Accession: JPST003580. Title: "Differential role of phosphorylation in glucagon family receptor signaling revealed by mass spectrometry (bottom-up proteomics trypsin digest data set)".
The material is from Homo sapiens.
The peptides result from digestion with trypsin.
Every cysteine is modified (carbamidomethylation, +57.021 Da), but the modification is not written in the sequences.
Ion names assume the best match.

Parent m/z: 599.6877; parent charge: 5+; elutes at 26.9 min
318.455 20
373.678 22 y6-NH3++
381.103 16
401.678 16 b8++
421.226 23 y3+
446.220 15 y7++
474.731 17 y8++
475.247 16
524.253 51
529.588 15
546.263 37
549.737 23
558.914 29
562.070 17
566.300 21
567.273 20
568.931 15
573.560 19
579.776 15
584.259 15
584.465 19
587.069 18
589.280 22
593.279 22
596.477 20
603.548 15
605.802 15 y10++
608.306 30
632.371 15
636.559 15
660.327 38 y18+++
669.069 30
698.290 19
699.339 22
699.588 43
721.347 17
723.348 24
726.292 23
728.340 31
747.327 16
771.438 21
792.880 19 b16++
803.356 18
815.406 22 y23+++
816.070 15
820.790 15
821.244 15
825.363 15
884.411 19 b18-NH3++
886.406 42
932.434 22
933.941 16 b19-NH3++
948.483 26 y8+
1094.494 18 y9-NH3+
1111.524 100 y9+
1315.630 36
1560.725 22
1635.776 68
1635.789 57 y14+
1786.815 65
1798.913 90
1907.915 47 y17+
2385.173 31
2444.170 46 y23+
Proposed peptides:
- NSSYVHGGVDASGKPQEAVYGQNDIHHK: probable, 90%
PTMs: none; Elemental formula: C128H192N40O44; Theoretical neutral mass: 2993.4016 Da; Precursor mass error: +0.2 ppm; Share of listed intensity explained: 30%; Cleavages seen: 11 of 27; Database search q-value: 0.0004; Organism: Homo sapiens; Measured neutral mass: 2993.402 Da; Order not shown by the fragments: N1-V5, H6-G8, V9-D10, S12-K14, P15-Q16, E17-A18, Q22-I25, H26-K28